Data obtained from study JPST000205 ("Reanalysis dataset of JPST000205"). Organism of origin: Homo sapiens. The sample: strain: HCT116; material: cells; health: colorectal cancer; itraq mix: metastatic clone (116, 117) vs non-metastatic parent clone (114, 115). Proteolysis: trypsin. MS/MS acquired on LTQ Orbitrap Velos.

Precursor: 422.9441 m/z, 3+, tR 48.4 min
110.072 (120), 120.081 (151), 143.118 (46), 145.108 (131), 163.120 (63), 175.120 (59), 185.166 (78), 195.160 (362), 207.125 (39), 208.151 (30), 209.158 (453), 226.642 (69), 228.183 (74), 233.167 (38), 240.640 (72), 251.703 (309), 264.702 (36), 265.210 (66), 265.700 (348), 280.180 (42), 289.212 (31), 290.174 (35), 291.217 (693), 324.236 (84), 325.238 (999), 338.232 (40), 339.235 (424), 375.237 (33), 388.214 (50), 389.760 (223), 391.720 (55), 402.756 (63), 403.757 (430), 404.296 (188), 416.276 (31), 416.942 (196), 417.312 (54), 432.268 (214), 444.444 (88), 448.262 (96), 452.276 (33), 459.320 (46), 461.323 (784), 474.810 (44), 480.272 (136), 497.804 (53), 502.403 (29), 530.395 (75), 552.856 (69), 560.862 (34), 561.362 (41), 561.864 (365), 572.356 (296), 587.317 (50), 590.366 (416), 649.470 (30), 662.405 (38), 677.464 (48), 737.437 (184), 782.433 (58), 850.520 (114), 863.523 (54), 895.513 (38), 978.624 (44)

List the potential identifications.
(itraq4)-K(itraq4)LFEGLK(itraq4) [probable, 85%] / (itraq4)-K(itraq4)IFEGIK(itraq4) [unlikely, 15%]
Leucine and isoleucine cannot be told apart here.

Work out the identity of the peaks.
imm F 120.081
whole tag 145.108
b1++ 209.158
b2++ 265.700
y1+ 291.217
b3++ 339.235
b4++ 403.757
p-H2O+++ 416.942
b1+ 417.312
b5++ 432.268
y3+ 461.323
a2+ 502.403
b2+ 530.395
y4-H2O+ 572.356
y4+ 590.366
a3+ 649.470
b3+ 677.464
y5+ 737.437
y6+ 850.520
b5+ 863.523

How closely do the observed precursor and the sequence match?
The calculated value is m/z 422.9430, and the resulting error is +2.5 ppm.

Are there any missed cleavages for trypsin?
1 missed, following K1.

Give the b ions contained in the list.
b1, b2, b3, b4 and b5.